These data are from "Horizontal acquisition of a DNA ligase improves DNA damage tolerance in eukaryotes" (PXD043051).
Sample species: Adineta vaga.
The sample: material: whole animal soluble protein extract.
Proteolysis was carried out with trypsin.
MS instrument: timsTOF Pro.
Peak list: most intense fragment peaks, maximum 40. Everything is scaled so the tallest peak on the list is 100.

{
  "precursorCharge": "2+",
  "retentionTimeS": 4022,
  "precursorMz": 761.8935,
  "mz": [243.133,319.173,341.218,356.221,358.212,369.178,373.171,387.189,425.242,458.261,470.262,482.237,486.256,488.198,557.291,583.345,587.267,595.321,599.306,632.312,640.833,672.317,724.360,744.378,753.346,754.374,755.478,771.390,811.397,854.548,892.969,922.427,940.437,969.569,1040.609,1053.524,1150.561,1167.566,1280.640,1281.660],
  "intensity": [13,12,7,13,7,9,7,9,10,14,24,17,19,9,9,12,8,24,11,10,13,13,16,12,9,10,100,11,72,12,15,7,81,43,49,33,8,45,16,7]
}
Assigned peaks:
m/z 940.44: y_8
m/z 811.40: y_7
m/z 1167.57: y_10
m/z 1053.52: y_9
m/z 470.26: b_4
m/z 595.32: y_5
m/z 482.24: y_4
m/z 724.36: y_6
m/z 1280.64: y_11
m/z 243.13: b_2
m/z 640.83: y_11(2+)
m/z 356.22: b_3
m/z 319.17: y_3
m/z 583.35: b_5
m/z 632.31: y_11-NH3(2+)
m/z 922.43: y_8-H2O
m/z 341.22: internal-IIN
Putative IDs:
1) EIINLESEIYGSR (secure)
PTMs: none
Formula: C66H107N17O24
Theoretical neutral mass: 1521.7675 Da
Precursor error: +3.3 ppm
Intensity explained: 51%
Bond coverage: 9 of 12
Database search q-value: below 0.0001
Stretches of unproven order: E1-I2, G11-R13